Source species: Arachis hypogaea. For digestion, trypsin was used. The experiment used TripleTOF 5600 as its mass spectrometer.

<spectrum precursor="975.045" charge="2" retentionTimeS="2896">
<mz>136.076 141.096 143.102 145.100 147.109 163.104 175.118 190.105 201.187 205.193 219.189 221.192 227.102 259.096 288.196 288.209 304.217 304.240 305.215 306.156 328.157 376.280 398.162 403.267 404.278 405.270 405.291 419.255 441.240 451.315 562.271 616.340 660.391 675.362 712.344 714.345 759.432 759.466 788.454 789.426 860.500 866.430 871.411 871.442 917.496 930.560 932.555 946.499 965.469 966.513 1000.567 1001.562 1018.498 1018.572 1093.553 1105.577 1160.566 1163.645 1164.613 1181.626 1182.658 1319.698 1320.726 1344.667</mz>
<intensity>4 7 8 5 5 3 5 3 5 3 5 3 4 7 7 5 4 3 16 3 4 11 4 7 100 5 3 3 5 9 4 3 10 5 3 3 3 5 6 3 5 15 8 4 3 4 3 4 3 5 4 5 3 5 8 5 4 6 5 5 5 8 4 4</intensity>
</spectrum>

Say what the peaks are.
175.118 [y1], 306.156 [y2], 562.271 [y4], 675.362 [y5], 788.454 [y6], 917.496 [y7], 1105.577 [y9], 1319.698 [y11], 404.278 [b1], 376.280 [a1], 966.513 [prec-NH3++], 305.215 [intact tag]

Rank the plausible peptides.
{"[iTRAQ8plex]-VPETLSTEILQQMR": "99%"}

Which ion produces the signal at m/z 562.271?
The peak at m/z 562.271 belongs to y4, i.e. the last 4 residues (QQMR), charge 1+.

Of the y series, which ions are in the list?
y1, y2, y4, y5, y6, y7, y9 and y11.

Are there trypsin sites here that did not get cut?
None.